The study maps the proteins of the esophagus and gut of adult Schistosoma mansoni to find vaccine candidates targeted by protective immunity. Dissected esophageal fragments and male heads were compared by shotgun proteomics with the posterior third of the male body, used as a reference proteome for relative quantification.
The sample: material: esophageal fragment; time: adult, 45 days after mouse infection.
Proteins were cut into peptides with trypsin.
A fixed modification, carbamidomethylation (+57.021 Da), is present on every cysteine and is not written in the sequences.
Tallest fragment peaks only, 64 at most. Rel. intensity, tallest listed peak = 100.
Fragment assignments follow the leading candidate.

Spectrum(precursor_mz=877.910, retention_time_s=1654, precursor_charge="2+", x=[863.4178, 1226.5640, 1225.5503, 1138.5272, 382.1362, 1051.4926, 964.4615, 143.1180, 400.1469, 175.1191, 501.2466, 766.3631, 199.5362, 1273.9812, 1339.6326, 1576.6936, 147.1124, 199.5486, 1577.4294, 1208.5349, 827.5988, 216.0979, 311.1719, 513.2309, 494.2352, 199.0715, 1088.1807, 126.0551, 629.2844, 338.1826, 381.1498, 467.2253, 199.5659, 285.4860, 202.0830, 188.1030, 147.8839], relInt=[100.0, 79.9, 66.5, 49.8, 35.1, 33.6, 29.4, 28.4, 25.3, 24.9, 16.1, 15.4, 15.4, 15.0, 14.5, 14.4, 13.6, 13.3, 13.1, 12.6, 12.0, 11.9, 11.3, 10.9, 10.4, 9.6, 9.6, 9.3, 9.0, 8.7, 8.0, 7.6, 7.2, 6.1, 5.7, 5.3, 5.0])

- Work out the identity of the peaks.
  175.1191  y1 +R
338.1826  y2 +Y
501.2466  y3 +Y
766.3631  y5 +HQ
863.4178  y6 +P
964.4615  y7 +T
1051.4926  y8 +S
1138.5272  y9 +S
1225.5503  y10 +S
216.0979  b2 +QS
1208.5349  y10-NH3
199.0715  b2-NH3
400.1469  b4-NH3
513.2309  b5-NH3
188.1030  a2
202.0830  internal-SN
1226.5640  y10+i

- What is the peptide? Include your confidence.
  QSNSLSSSTPHQYYR
Confidence: confident, 99%

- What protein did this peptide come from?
  DH domain-containing protein (A0A3Q0KQR6), residues 347 to 361; number of other genes with the same peptide: 4.

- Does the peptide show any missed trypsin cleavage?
  Count: 0.

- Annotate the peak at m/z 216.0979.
  The signal at m/z 216.0979 is annotated b2: the first 2 residues (QS), charge 1+.